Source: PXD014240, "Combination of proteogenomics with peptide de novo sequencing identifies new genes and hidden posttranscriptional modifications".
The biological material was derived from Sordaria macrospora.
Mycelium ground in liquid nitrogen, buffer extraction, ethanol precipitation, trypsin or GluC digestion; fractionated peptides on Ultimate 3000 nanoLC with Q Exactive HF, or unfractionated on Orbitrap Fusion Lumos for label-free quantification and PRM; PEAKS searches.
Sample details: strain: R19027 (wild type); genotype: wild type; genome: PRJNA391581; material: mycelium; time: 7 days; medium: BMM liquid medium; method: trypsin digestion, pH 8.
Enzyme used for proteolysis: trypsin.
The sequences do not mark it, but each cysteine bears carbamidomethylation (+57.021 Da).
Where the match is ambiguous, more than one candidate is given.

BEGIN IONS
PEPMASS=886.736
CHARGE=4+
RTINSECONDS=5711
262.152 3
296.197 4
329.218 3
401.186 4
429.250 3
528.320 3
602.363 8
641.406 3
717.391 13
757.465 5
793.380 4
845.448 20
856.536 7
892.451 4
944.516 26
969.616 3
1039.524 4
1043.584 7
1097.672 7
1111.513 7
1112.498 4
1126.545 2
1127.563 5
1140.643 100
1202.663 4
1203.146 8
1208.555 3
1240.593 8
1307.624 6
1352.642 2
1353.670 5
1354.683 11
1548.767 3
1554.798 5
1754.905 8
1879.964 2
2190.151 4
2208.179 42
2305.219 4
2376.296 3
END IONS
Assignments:
y2 +SR 262.152
y5 +QVI 602.363
y6 +D 717.391
y7 +Q 845.448
y8 +V 944.516
y9 +V 1043.584
y10 +P 1140.643
b3 +SKL 329.218
b7 757.465
b8 +V 856.536
b9 +I 969.616
b10 +Q 1097.672
b20 2208.179
b21 +P 2305.219
b22++ +V 1202.663
b20-H2O 2190.151
internal-VPV 296.197
internal-LPFA 429.250
internal-PFALV 528.320
internal-PFALVI 641.406
ID: SKLPFALVIQPYAALHDLDDPVPVVQDQVISR - 90%
Modifications: none
Formula: C163H259N41O47
Monoisotopic mass: 3542.9137 Da
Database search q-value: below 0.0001